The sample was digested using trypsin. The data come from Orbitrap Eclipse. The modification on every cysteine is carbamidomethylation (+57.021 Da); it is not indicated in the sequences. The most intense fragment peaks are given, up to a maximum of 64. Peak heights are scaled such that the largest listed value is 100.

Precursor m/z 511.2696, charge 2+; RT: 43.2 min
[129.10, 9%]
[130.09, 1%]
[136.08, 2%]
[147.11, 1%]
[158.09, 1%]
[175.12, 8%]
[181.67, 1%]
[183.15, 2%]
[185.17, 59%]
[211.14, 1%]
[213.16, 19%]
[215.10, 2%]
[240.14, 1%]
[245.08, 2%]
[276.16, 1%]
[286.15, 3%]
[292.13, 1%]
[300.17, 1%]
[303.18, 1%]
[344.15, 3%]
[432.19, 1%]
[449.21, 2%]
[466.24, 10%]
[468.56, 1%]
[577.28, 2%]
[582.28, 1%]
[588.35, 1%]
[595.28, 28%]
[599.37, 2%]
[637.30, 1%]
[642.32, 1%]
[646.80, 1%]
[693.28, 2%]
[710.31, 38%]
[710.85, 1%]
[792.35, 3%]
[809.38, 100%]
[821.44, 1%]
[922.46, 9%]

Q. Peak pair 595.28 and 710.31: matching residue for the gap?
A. Observed difference: 115.03. Matching residue: aspartate (D). Residue mass: 115.03.

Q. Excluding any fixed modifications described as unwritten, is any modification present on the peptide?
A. No reportable modification.

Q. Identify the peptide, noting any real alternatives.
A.
1. VIVDEYQR (prob. 0.99)

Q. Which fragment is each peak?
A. y1 at 175.12, y2 at 303.18, y3 at 466.24, y4 at 595.28, y5 at 710.31, y6 at 809.38, y7 at 922.46, b2 at 213.16, y1-NH3 at 158.09, y2-NH3 at 286.15, y3-NH3 at 449.21, y4-H2O at 577.28, y5-NH3 at 693.28, y6-NH3 at 792.35, a2 at 185.17, internal-VD at 215.10, internal-DE at 245.08, internal-YQ at 292.13, internal-VDE at 344.15, imm(Y) at 136.08

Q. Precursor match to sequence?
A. Error in ppm: +0.6 (calculated m/z 511.2693).

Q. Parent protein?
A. Mycothione reductase (mtr, P9WHH3), residues 287 to 294.

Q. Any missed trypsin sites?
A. No site was missed.

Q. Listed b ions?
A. b2.